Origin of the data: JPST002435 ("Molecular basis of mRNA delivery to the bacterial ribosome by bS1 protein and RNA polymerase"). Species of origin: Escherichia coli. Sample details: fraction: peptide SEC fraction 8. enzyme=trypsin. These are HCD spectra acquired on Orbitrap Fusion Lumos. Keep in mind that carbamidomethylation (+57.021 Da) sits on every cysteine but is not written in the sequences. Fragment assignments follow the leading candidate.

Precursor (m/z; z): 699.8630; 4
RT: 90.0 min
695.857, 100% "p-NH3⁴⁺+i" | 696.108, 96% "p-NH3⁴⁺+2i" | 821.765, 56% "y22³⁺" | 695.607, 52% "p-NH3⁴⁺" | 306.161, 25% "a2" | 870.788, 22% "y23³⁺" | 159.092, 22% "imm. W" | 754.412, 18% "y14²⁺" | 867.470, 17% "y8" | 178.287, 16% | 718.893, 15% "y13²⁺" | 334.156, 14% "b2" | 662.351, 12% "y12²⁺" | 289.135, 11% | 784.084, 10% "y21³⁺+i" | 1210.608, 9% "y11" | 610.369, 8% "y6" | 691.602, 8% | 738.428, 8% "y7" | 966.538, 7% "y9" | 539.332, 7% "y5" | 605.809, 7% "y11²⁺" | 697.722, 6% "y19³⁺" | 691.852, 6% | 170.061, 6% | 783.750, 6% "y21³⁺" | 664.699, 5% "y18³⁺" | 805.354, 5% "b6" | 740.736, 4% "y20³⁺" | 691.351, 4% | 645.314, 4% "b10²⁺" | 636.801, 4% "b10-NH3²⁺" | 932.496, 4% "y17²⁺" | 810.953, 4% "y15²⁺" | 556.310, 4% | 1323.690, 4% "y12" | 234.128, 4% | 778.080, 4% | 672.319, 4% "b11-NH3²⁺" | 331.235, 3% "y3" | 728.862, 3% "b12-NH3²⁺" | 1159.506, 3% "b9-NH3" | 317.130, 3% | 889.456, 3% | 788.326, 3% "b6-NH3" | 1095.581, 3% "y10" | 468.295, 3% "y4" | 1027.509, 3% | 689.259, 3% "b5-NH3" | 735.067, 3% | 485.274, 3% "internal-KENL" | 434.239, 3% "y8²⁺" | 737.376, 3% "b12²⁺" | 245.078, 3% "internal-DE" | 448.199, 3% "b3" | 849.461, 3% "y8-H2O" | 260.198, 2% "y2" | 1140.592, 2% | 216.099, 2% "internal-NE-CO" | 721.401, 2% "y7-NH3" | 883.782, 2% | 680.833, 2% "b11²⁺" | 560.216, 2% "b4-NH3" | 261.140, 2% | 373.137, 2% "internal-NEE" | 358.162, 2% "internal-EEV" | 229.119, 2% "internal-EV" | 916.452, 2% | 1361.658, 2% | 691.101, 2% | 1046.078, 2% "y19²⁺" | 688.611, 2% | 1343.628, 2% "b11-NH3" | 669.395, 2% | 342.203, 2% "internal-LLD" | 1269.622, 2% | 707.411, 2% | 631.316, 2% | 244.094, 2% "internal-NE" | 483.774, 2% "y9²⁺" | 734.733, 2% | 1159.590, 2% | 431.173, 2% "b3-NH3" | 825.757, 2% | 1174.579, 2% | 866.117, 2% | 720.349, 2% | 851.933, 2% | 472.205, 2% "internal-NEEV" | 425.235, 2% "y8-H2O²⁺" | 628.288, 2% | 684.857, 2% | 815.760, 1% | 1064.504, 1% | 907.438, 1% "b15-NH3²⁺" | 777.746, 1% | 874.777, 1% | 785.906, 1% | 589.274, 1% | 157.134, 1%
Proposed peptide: WFNEEVKENLALLDEVEQAAHALK
Confidence in the match: 99%
Other candidates: none found
Formula: C126H194N32O40
Calculated mass: 2795.4130 Da
Backbone bonds with an ion: 21 of 23
Protein's organism: Escherichia coli
Termini: one end was not made by the enzyme